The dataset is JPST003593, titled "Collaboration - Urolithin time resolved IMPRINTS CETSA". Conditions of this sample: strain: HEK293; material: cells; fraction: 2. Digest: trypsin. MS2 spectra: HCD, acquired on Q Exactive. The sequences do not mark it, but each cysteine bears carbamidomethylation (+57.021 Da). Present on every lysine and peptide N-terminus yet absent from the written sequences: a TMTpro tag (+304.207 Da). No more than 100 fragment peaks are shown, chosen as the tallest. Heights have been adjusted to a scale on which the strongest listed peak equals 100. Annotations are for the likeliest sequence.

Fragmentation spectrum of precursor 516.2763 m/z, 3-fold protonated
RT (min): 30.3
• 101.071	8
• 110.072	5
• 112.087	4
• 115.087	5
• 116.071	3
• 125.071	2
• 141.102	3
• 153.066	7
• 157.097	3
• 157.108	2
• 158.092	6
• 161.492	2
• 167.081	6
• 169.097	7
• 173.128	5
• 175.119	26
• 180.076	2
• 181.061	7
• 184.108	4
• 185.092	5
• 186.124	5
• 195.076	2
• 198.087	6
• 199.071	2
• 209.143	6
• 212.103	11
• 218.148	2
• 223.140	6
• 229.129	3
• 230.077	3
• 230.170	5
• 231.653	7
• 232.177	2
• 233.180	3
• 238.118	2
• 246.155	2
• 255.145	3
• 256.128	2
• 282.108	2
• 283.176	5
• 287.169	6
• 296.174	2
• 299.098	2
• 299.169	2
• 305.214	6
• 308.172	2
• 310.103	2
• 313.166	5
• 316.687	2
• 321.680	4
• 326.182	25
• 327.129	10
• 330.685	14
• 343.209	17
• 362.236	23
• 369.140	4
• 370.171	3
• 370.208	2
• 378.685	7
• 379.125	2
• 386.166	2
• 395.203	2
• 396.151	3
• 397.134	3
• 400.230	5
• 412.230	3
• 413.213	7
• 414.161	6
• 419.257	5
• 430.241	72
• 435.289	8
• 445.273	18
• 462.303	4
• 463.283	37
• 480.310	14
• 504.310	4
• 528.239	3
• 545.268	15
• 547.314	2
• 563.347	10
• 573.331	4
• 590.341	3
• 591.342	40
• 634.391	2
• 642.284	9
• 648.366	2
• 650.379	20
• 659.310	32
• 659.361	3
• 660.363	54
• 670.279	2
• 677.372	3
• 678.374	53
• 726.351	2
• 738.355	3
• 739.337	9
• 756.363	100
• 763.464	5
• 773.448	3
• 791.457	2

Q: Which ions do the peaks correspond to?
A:
  756.363 y7+
  430.241 y4+
  660.363 b4-H2O+
  678.374 b4+
  591.342 b3+
  463.283 b2+
  659.310 y6+
  175.119 y1+
  326.182 y3-NH3+
  362.236 b1+
  650.379 a4+
  445.273 b2-H2O+
  343.209 y3+
  545.268 y5+
  212.103 int. PN
  563.347 a3+
  327.129 int. PND
  739.337 y7-NH3+
  642.284 y6-NH3+
  101.071 imm(Q)
  435.289 a2+
  169.097 int. PA
  413.213 y4-NH3+
  378.685 y7++
  414.161 int. PNDS
  167.081 int. SP-H2O
  305.214 whole tag
  158.092 y1-NH3+
  763.464 a5+
  185.092 int. SP
  184.108 int. PN-CO
  573.331 b3-H2O+
  112.087 imm(R-NH3)
  412.230 y4-H2O+
  738.355 y7-H2O+
  229.129 y2-NH3+
  230.077 int. ND
  157.097 int. SP-CO
  141.102 int. PA-CO
  370.171 y7-NH3++
  773.448 b5-H2O+
  528.239 y5-NH3+
  791.457 b5+
  246.155 y2+
  238.118 int. SPA-H2O
  256.128 int. SPA
  157.108 y1-H2O+

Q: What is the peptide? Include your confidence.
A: GTQSIPNDSPAR
Probability: 99%
Close rivals: none found

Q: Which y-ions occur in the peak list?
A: y1, y2, y3, y4, y5, y6 and y7.

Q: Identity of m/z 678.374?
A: The ion observed at m/z 678.374 is b4+. It represents the first 4 residues (GTQS), charge 1+.

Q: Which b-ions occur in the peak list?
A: b1, b2, b3, b4 and b5.